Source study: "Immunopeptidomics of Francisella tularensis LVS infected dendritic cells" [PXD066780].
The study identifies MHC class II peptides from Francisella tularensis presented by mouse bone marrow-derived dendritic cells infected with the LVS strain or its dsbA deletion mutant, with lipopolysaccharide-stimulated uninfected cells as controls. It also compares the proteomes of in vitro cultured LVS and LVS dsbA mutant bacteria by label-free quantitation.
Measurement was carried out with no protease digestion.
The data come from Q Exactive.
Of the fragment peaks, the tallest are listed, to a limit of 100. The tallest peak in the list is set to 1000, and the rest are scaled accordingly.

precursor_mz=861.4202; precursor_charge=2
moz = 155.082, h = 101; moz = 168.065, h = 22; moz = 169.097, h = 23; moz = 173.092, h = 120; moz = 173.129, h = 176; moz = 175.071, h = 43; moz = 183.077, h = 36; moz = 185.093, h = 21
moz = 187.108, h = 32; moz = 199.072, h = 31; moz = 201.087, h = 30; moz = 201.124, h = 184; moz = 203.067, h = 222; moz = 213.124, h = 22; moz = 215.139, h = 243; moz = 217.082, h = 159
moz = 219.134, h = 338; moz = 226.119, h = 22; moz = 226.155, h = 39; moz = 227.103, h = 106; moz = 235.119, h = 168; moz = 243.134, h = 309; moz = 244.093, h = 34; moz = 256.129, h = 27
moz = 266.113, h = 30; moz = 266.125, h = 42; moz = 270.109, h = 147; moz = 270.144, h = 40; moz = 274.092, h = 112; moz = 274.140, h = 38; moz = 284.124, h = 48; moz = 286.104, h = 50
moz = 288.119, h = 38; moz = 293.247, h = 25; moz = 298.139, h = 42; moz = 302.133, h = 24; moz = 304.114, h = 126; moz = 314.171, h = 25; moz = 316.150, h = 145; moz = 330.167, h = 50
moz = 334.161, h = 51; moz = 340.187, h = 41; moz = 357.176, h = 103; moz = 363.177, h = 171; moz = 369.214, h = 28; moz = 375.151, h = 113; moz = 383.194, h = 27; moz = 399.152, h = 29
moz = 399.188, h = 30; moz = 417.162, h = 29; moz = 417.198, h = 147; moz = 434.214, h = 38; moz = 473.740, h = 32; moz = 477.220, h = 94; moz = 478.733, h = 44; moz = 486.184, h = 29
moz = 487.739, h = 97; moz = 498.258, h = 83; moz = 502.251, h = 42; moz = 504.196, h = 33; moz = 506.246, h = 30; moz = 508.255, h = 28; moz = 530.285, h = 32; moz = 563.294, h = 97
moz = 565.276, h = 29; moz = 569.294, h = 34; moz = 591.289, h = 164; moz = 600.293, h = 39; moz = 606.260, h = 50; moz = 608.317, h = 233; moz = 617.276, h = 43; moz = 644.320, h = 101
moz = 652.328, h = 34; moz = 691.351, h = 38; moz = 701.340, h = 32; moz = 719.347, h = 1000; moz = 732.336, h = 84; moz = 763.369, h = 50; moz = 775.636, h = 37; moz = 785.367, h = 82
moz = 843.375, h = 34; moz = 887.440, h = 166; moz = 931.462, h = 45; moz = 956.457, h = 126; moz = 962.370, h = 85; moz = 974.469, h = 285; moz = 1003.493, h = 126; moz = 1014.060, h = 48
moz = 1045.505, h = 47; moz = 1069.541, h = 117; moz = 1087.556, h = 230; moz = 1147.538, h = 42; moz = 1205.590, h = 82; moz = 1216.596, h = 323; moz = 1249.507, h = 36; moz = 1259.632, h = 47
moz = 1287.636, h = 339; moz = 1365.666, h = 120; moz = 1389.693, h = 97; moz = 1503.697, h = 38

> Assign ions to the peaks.
155.082 int(AT-H2O)
169.097 int(PA)
173.092 int(AT)
175.071 int(DS-CO)
183.077 int(EA-H2O)
199.072 int(TD-H2O)
201.087 int(EA)
201.124 y2-H2O
203.067 int(DS)
215.139 a2
217.082 int(TD)
219.134 y2
226.119 int(QP)
235.119 int(PH)
243.134 b2
244.093 int(EN)
256.129 int(PAS)
266.125 int(HQ)
270.109 int(ATD-H2O)
284.124 int(EAT-H2O)
286.104 int(TDS-H2O)
288.119 int(ATD)
302.133 int(EAT)
304.114 int(TDS)
314.171 int(LEA)
316.150 y3-H2O
330.167 int(SLE)
334.161 y3
357.176 b3
363.177 int(PHQ)
369.214 int(PASL)
375.151 int(ATDS)
417.162 int(EATD)
417.198 y4-H2O
434.214 int(HQPA)
477.220 int(NPHQ)
478.733 b9-H2O(2+)
487.739 b9(2+)
498.258 int(PASLE)
506.246 y5
563.294 a5
569.294 int(PASLEA)
591.289 b5
600.293 b11-NH3(2+)
617.276 y6-H2O
644.320 b12(2+)
691.351 a6
701.340 b6-H2O
719.347 b6
887.440 b8
956.457 b9-H2O
974.469 b9
1003.493 y10
1069.541 b10-H2O
1087.556 b10
1216.596 b11
1259.632 a12
1287.636 b12
1365.666 y13
1503.697 b14

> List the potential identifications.
LENPHQPASLEATDSL (prob. 0.99)

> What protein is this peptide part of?
Transient receptor potential cation channel subfamily V member 2 (Trpv2, Q9WTR1, Mus musculus), residues 225 to 240.

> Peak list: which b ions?
b2, b3, b5, b6, b8, b9, b10, b11, b12 and b14.

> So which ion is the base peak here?
The peak at m/z 719.347 is the ion b6, which here means the first 6 residues (LENPHQ), charge 1+.

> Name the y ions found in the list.
y2, y3, y5, y10 and y13.